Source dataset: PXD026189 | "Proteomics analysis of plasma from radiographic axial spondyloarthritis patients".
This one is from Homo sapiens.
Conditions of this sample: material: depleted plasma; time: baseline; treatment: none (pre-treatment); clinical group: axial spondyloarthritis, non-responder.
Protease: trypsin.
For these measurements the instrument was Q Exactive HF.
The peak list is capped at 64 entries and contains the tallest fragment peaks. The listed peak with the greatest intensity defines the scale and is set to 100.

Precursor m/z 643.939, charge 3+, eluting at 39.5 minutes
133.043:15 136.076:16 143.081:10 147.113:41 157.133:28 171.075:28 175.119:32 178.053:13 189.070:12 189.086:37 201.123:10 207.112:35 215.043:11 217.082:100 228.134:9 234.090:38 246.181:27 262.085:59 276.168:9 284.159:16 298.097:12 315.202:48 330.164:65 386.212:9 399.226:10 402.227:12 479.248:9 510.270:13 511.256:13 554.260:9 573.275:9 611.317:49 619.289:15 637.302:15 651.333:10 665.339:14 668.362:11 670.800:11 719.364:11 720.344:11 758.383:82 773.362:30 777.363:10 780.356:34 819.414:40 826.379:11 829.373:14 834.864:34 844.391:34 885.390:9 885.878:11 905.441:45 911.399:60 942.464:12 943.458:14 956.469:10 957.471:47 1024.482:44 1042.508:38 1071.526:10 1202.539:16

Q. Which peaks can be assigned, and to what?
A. 175.119 (y1); 276.168 (y2); 510.270 (y4); 611.317 (y5); 758.383 (y6); 905.441 (y7); 1042.508 (y8); 1202.539 (y9); 777.363 (y12^2+); 834.864 (y13^2+); 885.390 (y14^2+); 262.085 (b2); 1024.482 (y8-H2O); 133.043 (a1); 234.090 (a2); 136.076 (Y immonium)

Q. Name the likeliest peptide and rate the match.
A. C(cam)TDDVHC(cam)HFFTYATR
How sure: 0.99

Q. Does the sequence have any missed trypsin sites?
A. No, none.

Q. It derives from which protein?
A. Coagulation factor XI (F11, P03951), residues 140 to 154.

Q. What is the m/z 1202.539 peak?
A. Peak m/z 1202.539 -> y9: the last 9 residues (CHFFTYATR), charge 1+.

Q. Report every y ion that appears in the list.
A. y1, y2, y4, y5, y6, y7, y8, y9, y12, y13 and y14.